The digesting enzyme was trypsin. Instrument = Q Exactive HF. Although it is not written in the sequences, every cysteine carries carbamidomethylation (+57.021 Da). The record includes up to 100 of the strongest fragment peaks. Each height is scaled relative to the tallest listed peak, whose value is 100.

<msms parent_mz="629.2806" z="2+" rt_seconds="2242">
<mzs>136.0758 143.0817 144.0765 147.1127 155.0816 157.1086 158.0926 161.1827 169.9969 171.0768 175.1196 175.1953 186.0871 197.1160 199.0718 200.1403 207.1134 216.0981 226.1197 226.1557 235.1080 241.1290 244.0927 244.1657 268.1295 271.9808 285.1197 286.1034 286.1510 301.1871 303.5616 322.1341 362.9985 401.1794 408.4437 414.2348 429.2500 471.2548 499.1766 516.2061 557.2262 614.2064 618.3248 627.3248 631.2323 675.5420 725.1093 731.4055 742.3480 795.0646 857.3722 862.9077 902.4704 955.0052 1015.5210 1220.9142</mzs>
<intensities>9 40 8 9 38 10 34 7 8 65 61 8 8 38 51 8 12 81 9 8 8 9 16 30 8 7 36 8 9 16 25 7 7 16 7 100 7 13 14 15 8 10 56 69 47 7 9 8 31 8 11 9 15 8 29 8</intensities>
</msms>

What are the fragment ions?
  175.1196 y1
  627.3248 y5
  742.3480 y6
  857.3722 y7
  286.1510 b2
  401.1794 b3
  516.2061 b4
  631.2323 b5
  157.1086 y1-H2O
  158.0926 y1-NH3
  499.1766 b4-NH3
  614.2064 b5-NH3

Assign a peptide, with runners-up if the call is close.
{"REN[+0.9840]DDFASFR": 0.99}

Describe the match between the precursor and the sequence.
The calculated value is m/z 629.2784, and the resulting error is +3.5 ppm.

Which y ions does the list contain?
y1, y5, y6 and y7.

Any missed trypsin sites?
1 in total, after R1.